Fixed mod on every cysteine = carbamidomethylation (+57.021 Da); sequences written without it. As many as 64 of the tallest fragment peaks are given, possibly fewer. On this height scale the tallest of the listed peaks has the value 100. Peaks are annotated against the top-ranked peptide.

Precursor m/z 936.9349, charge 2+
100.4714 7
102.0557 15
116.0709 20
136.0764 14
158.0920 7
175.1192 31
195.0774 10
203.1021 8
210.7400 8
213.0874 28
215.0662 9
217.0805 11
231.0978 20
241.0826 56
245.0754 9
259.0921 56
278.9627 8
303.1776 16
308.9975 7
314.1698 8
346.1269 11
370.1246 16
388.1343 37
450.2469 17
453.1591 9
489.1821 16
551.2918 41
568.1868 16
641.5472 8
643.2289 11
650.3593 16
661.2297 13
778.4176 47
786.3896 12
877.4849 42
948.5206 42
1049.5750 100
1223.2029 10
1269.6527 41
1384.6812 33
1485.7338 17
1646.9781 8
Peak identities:
ion	m/z
y1	175.1192
y3	303.1776
y4	450.2469
y5	551.2918
y6	650.3593
y7	778.4176
y8	877.4849
y9	948.5206
y10	1049.5750
y12	1269.6527
y13	1384.6812
y14	1485.7338
b2	259.0921
b3	388.1343
b4	489.1821
b6	661.2297
y1-NH3	158.0920
b2-H2O	241.0826
b3-H2O	370.1246
b6-H2O	643.2289
a1	116.0709
a2	231.0978
internal-TD	217.0805
internal-DE	245.0754
immonium E	102.0557
immonium Y	136.0764
Possible identities:
- [Acetyl]-TDETDGYTAVQVTFGAR: 0.85
- something unlisted: 0.15
Modifications: acetylation on the N-terminus
Monoisotopic mass: 1871.8537 Da
Error: +0.8 ppm
Matched intensity: 82%
Cleavages seen: 14 of 16
Protein's organism: Cupriavidus necator
Order not fixed by the main ion series: T1-D2, G15-A16

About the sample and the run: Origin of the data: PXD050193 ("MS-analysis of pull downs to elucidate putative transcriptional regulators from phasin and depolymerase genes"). Taxonomy: Cupriavidus necator H16. The protease here was trypsin. Measurements were performed with Q Exactive HF as the instrument. Multiply charged fragments may be listed at their singly charged m/z, since the data were charge-deconvoluted.